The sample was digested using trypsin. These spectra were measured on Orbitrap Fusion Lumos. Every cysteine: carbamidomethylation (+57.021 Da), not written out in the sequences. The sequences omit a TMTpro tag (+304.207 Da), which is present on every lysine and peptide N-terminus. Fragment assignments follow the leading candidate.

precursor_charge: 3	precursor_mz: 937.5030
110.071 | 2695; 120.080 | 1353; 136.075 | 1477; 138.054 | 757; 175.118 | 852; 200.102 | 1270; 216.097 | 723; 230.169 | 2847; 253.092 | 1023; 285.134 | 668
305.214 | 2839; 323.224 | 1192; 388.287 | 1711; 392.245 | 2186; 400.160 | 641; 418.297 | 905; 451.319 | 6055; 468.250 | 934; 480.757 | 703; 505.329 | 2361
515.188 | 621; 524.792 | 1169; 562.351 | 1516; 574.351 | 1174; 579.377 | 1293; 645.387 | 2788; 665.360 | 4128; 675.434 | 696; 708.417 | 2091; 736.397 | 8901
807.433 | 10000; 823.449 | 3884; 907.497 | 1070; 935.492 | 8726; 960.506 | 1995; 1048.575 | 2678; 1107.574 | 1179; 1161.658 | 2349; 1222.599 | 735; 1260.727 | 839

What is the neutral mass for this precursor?
2809.487 Da; that is (m/z − 1.00728) times 3.

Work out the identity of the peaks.
807.433 -> b5; 736.397 -> b4; 935.492 -> b6; 451.319 -> y1; 665.360 -> b3; 823.449 -> y4; 305.214 -> whole tag; 110.071 -> imm H; 1048.575 -> b7; 505.329 -> b2; 1161.658 -> b8; 392.245 -> b1; 708.417 -> y3; 960.506 -> y5; 562.351 -> y2-NH3; 120.080 -> imm F; 579.377 -> y2; 200.102 -> internal AQ; 1107.574 -> y6; 907.497 -> a6; 253.092 -> internal HD; 1260.727 -> b9; 1222.599 -> y7; 216.097 -> internal TN; 480.757 -> y5 2+; 285.134 -> internal FH; 400.160 -> internal DFH; 515.188 -> internal DFHD

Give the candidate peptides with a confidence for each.
SICAAQILVTNLDFHDEQK - near certain, 99%

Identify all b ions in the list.
b1, b2, b3, b4, b5, b6, b7, b8 and b9.

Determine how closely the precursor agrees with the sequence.
The mass error is -2.1 ppm, as the calculated m/z is 937.5049.

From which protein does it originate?
Delta-1-pyrroline-5-carboxylate synthase (Aldh18a1, Q9Z110), residues 181 to 199.

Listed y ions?
y1, y2, y3, y4, y5, y6 and y7.